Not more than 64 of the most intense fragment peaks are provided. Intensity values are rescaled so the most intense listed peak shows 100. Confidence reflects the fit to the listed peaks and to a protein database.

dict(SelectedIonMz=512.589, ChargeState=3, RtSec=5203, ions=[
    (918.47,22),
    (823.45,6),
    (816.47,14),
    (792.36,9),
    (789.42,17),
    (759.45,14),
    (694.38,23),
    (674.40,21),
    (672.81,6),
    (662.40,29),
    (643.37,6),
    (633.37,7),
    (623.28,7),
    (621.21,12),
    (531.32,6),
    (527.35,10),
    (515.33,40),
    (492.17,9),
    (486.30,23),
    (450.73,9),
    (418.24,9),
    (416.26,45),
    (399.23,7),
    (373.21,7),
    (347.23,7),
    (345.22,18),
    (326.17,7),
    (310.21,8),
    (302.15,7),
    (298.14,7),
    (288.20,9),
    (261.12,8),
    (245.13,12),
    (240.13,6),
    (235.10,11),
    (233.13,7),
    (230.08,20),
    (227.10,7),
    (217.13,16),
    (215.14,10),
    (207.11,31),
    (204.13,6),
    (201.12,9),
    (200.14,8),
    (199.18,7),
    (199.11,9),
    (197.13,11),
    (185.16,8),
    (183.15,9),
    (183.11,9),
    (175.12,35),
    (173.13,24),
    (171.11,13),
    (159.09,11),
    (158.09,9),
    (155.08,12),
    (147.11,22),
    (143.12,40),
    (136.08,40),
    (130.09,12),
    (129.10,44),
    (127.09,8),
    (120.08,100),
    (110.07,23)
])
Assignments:
175.12  y1
288.20  y2
345.22  y3
416.26  y4
515.33  y5
662.40  y6
759.45  y7
816.47  y8
492.17  b4
621.21  b5
158.09  y1-NH3
399.23  y4-NH3
302.15  GPF internal
120.08  imm F
Best hit: M[Oxidation]TNEEVGPFVAGLR 99%
Modified residues: oxidation on M1 | Monoisotopic mass: 1534.7450 Da | Backbone bonds with an ion: 10 of 13 | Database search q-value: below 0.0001 | Protein match: AUH (MEDL_12430, A0A8S3QPT5) | Residues: 189-202 | Species: Mytilus edulis | Order not fixed by the main ion series: M1-E4

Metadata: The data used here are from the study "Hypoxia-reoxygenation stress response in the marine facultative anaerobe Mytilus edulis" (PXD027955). The specimen is from Mytilus edulis. Experimental condition: material: digestive gland mitochondria; extract: phosphoprotein enrichment; treatment: hypoxia-reoxygenation (10 min anoxia, 15 min reoxygenation). Enzymatic digestion was performed using trypsin. The instrument used was Q Exactive.